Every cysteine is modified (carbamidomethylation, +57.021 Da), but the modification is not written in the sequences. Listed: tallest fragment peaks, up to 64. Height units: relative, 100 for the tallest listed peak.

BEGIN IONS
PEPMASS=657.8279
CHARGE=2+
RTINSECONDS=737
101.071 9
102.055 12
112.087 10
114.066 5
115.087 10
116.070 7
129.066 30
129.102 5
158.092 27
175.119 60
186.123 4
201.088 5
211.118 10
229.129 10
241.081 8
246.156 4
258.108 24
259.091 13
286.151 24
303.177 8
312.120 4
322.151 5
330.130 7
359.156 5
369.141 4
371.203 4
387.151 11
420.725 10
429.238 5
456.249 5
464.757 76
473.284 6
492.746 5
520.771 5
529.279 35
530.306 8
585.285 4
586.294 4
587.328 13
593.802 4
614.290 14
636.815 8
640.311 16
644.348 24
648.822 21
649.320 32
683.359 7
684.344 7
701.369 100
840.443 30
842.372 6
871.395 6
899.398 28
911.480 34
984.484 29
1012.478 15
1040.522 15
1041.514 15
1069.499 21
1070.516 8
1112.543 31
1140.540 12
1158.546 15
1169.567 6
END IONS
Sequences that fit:
1) GAEEARGGGGGLGAR: 99%
PTMs: none
Theoretical neutral mass: 1313.6436 Da
Mass error: -1.8 ppm
Intensity explained: 88%
Backbone bonds with an ion: 13 of 14
Residues whose order the peaks leave open: G1-A2
Peak assignments: 701.369 -> y9, 464.757 -> y11²⁺, 175.119 -> y1, 529.279 -> y12²⁺, 911.480 -> y11-NH3, 649.320 -> p-NH3²⁺, 1112.543 -> a14, 129.066 -> b2, 840.443 -> y10-NH3, 984.484 -> a12, 899.398 -> b11, 158.092 -> y1-NH3, 286.151 -> y3-NH3, 258.108 -> b3, 644.348 -> y8, 648.822 -> p-H2O²⁺, 1069.499 -> b13, 1041.514 -> a13, 1012.478 -> b12, 1040.522 -> y12-NH3, 614.290 -> b6, 587.328 -> y7, 259.091 -> internal EE, 102.055 -> imm E, 1140.540 -> b14, 387.151 -> b4, 420.725 -> y10-NH3²⁺, 112.087 -> imm R-NH3, 229.129 -> y2-NH3, 101.071 -> a2, 303.177 -> y3, 530.306 -> y6, 241.081 -> internal EE-H2O, 330.130 -> internal AEE, 684.344 -> y9-NH3, 1169.567 -> y13-NH3, 473.284 -> y5, 842.372 -> b10, 520.771 -> y12-NH3²⁺, 359.156 -> a4, 201.088 -> internal AE, 429.238 -> y10²⁺, 586.294 -> a6, 312.120 -> internal AEE-H2O, 593.802 -> y13²⁺, 585.285 -> y13-NH3²⁺, 246.156 -> y2, 369.141 -> b4-H2O

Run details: Fragmentation type: HCD. These are synthetic peptides, not a digest.